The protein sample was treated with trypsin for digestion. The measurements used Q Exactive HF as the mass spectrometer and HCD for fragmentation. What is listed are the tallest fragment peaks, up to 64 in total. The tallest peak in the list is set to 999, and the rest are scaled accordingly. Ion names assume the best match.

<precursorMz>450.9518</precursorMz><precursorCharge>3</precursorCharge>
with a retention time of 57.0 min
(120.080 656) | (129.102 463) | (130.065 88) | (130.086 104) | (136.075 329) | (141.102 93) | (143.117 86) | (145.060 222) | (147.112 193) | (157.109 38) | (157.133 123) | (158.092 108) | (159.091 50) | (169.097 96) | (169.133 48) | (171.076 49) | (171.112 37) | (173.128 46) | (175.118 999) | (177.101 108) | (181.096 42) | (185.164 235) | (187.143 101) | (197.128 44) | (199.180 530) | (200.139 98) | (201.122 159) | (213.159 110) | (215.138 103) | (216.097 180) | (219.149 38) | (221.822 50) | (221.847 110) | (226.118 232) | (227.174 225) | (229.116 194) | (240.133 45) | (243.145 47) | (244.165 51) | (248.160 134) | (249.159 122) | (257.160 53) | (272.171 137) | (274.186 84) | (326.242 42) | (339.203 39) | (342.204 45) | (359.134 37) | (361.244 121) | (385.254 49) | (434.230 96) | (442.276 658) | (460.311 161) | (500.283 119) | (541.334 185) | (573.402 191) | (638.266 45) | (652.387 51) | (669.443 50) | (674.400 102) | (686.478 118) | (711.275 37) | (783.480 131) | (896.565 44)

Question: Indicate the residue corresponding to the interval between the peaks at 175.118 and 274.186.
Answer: The distance between the peaks is 99.068, which fits the residue mass of valine (V), 99.068.

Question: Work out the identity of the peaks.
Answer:
| m/z | ion |
|---|---|
| 175.12 | y1 |
| 274.19 | y2 |
| 442.28 | y4 |
| 669.44 | y6 |
| 783.48 | y7 |
| 896.57 | y8 |
| 227.17 | b2 |
| 326.24 | b3 |
| 157.11 | y1-H2O |
| 158.09 | y1-NH3 |
| 257.16 | y2-NH3 |
| 199.18 | a2 |
| 342.20 | int. LVE |

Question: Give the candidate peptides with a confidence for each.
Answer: LLVELNKVPAVR (confidence 99%)

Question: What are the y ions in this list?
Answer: y1, y2, y4, y6, y7 and y8.

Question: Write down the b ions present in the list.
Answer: b2 and b3.